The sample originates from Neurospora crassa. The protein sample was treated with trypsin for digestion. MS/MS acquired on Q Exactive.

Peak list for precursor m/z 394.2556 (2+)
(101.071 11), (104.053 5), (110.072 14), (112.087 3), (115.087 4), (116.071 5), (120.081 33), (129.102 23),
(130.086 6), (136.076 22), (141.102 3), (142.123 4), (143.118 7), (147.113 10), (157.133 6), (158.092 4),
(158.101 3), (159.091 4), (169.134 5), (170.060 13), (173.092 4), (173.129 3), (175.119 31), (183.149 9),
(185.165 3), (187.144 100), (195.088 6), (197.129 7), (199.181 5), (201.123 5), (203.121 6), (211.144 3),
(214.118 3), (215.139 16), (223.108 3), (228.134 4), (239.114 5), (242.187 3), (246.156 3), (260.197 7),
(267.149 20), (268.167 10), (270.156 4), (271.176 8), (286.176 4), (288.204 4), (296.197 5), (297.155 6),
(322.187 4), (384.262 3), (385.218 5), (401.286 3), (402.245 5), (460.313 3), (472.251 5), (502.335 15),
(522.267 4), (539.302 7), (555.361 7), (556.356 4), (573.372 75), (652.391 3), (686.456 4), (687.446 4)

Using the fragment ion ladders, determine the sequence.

For precursor m/z 394.2556 and charge 2+: neutral mass 786.497 Da.

Take water plus a proton (19.018) as the start and read the y series from the C-terminus:
y1 175.119: +156.101 = R
y2 288.204: +113.085 = L/I
y3 401.286: +113.082 = L/I
y4 502.335: +101.049 = T
y5 573.372: +71.037 = A
y6 686.456: +113.084 = L/I
From the final y ion to the whole peptide (MH+): 101.05 = T

The b-ion series, read from the N-terminus, with a start of 1.007 (one proton):
b2 215.139: +214.132 = a gap that fits L/I + T (order open)
b3 286.176: +71.037 = A

So the match is TLATLLR, and its mass works out to 786.496 Da. Note that the steps do not separate L from I.

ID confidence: 99%
Annotation:
a2 187.144
y5 573.372
y1 175.119
b2 215.139
y4 502.335
b3-18 268.167
y2-17 271.176
y5-18 555.361
b2-18 197.129
b3 286.176
internal-AT 173.092
y1-17 158.092
y2 288.204
y6 686.456
y3-17 384.262
y3 401.286
Imm-R-17 112.087